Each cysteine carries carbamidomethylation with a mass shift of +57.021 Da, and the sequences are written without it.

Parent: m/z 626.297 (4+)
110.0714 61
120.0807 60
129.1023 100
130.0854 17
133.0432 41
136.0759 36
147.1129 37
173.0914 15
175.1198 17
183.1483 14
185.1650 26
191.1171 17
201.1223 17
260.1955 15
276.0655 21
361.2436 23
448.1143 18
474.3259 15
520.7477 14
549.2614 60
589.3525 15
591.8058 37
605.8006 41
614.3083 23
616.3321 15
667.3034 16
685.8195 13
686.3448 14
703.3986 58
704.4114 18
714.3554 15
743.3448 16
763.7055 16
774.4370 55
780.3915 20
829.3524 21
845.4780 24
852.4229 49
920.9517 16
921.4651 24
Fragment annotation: 129.1023: y1-H2O | 110.0714: imm. H | 549.2614: b11^2 | 703.3986: y6 | 774.4370: y7 | 133.0432: imm. C(cam) | 605.8006: b12^2 | 147.1129: y1 | 845.4780: y8 | 361.2436: y3 | 276.0655: CD internal | 829.3524: b16^2 | 448.1143: CDGD internal | 130.0854: y1-NH3 | 743.3448: b14^2 | 260.1955: y2 | 474.3259: y4 | 589.3525: y5 | 520.7477: b10^2 | 685.8195: b13^2
Best candidate: TSKAQGHGLCGICDGDAANDLTLK
How sure: firm, 99%
Mods: only the fixed ones | Chemical formula: C101H168N32O38S2 | Calculated monoisotopic mass: 2501.1639 Da | Explained intensity: 59% | Order taken from the database: T1-C10, G15-D16

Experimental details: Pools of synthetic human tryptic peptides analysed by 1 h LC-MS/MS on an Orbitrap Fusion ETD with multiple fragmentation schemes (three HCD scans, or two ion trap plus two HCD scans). The sample: run type: standard. Peptide fragmentation: HCD. Origin: chemical peptide synthesis.